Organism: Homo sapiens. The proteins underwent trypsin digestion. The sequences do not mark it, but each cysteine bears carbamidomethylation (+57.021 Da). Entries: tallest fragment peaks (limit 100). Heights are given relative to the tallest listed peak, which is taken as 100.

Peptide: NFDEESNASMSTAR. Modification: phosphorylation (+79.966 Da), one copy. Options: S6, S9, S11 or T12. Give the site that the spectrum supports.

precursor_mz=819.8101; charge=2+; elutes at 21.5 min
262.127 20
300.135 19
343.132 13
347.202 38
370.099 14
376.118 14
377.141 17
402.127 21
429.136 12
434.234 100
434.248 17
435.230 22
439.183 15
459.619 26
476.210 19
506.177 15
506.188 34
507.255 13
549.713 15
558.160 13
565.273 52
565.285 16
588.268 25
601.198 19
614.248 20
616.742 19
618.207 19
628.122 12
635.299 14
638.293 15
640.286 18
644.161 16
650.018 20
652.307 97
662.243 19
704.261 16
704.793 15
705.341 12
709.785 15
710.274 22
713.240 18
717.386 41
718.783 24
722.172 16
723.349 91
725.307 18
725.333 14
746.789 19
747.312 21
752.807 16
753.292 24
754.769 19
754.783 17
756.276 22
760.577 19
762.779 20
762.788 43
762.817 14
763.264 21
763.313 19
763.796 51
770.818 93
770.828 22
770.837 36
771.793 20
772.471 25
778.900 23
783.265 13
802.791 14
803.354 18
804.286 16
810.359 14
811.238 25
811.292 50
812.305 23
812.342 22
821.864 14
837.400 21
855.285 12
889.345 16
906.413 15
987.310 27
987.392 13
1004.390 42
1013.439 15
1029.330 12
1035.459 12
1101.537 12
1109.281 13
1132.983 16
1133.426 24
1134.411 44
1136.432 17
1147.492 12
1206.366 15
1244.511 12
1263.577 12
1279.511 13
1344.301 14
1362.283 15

NFDEES[+79.9663]NASMSTAR, modified at S6. Take y(6) at 652.307, y(7) at 723.349 and b(8) at 987.310: this evidence fits S6 and not S9. Judged by y(4) at 434.234, y(6) at 652.307 and y(7) at 723.349, the fit is to S6 and not to S11. For y(4) at 434.234, y(6) at 652.307 and y(7) at 723.349, S6 gives a match and placement on T12 gives none.

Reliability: 99%
Annotated peaks: 347.202 (y(3)); 377.141 (b(3)); 434.234 (y(4)); 506.188 (b(4)); 565.273 (y(5)); 618.207 (b(5)-NH3); 652.307 (y(6)); 704.261 (b(6)-H3PO4); 705.341 (y(7)-H2O); 723.349 (y(7)); 762.788 (y(13)++); 770.818 (parent-H3PO4++); 811.292 (parent-NH3++); 837.400 (y(8)); 889.345 (b(8)-H3PO4); 906.413 (y(9)-H3PO4); 987.310 (b(8)); 1004.390 (y(9)); 1035.459 (y(10)-H3PO4); 1133.426 (y(10)); 1279.511 (y(12)-H3PO4)